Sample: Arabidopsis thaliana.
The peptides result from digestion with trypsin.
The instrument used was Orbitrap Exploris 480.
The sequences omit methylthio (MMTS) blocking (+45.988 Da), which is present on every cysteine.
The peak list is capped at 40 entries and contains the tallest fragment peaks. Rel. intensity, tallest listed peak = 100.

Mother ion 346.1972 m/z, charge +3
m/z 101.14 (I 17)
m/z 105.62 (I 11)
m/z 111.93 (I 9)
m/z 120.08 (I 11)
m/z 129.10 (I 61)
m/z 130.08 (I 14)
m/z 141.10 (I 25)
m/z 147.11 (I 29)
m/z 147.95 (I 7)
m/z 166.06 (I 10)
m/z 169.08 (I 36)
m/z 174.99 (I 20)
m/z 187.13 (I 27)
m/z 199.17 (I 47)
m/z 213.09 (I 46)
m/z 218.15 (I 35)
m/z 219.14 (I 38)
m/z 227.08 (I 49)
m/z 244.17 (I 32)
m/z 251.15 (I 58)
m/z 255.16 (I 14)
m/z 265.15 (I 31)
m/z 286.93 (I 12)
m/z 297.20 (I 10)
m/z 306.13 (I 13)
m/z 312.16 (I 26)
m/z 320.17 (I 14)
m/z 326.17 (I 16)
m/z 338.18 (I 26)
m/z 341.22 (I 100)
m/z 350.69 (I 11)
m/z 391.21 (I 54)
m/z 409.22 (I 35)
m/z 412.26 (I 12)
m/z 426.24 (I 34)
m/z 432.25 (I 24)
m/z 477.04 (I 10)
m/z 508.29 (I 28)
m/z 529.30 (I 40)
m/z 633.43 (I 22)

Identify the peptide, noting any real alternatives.
1. LHSAVPDVAK - high, 99%

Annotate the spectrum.
129.10 y1-H2O; 251.15 b2; 391.21 b4-H2O; 529.30 y5; 218.15 y2; 409.22 b4; 265.15 y5^2+; 147.11 y1; 508.29 b5; 338.18 b3; 312.16 int VPD; 432.25 y4; 320.17 b3-H2O

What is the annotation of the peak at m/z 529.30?
The signal at m/z 529.30 corresponds to y5, namely the last 5 residues (PDVAK), charge 1+.